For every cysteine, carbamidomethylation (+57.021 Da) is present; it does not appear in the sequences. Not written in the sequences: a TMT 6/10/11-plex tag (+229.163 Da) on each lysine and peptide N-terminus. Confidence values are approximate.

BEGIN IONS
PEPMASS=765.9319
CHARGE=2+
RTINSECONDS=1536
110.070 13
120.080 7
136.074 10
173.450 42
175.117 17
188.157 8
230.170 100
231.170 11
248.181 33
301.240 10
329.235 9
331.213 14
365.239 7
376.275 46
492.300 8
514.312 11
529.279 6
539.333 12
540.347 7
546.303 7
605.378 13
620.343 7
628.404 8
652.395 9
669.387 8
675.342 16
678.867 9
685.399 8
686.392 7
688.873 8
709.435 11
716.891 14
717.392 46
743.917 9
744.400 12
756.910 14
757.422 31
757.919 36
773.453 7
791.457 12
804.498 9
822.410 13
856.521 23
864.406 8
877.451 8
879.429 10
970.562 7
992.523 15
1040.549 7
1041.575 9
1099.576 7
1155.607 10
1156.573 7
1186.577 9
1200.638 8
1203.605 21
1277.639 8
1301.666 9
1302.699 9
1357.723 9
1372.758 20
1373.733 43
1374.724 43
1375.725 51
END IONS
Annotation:
immonium F	120.080
immonium Y	136.074
cleaved tag	230.170
b1	331.213
y1	376.275
b3-NH3	529.279
y2	539.333
b3	546.303
b4	675.342
y4	709.435
prec-H2O(2+)	756.910
prec-NH3(2+)	757.422
prec-NH3(2+) 13C	757.919
b5	822.410
y5	856.521
b6	879.429
b7	992.523
y7	1099.576
y8	1200.638
Proposed peptide: TTNEFGLYK
ID confidence: 0.99
Calculated mass: 1529.8495 Da; Share of listed intensity explained: 38%; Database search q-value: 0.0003; Observed mass: 1529.849 Da; Residues whose order the peaks leave open: none

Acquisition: organism=Arabidopsis thaliana. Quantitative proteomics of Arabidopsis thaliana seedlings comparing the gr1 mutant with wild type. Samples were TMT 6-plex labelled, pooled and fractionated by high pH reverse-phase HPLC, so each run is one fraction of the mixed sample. Sample details: material: seedling. Peptides were generated by digestion with trypsin. Fragment spectra were generated by HCD and measured on Q Exactive.